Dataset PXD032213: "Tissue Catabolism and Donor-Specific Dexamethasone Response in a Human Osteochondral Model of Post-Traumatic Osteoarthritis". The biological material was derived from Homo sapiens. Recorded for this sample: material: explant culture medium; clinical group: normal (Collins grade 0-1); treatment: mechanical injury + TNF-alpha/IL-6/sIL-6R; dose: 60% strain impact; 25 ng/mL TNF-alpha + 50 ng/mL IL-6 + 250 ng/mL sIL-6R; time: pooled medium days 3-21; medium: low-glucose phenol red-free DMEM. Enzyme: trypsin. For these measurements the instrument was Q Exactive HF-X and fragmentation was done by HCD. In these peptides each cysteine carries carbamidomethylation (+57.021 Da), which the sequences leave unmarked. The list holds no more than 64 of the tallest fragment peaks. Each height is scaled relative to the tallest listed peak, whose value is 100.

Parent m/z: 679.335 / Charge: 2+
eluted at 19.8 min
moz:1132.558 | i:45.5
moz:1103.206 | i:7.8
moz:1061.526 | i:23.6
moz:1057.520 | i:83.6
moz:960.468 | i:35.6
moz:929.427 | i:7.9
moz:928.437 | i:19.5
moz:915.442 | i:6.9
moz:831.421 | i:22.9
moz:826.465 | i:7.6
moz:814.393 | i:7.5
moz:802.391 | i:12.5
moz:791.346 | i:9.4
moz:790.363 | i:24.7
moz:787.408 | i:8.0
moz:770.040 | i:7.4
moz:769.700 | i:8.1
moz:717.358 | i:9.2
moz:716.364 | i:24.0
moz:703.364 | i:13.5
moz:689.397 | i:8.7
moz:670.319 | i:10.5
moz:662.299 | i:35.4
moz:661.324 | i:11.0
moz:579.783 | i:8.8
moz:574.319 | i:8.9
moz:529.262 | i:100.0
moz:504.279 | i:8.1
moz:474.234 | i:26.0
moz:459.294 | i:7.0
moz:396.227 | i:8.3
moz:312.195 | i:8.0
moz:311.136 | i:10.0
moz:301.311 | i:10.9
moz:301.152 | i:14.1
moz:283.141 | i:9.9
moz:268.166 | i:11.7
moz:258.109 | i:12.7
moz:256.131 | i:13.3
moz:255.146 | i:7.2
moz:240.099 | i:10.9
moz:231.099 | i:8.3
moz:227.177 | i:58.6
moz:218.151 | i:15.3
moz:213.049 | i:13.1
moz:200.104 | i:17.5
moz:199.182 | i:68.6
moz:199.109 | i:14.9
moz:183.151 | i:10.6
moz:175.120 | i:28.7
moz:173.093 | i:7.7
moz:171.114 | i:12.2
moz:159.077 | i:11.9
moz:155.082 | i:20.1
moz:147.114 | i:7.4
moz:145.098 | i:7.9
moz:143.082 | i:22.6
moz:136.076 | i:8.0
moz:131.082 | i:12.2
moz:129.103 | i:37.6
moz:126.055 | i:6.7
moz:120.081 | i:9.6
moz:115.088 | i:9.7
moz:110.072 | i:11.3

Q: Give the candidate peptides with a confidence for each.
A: {"AAGTPGLQGMP[Oxidation]GER": 0.99}

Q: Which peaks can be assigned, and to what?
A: 115.088 (a2), 143.082 (b2), 175.120 (y1), 200.104 (b3), 256.131 (internal GTP), 268.166 (internal PGL), 283.141 (b4-H2O), 301.152 (b4), 396.227 (internal PGLQ), 474.234 (y4), 529.262 (y10^2+), 579.783 (y11^2+), 662.299 (y6), 670.319 (parent-H2O^2+), 790.363 (y7), 960.468 (y9), 1057.520 (y10)

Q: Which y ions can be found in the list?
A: y1, y4, y6, y7, y9, y10 and y11.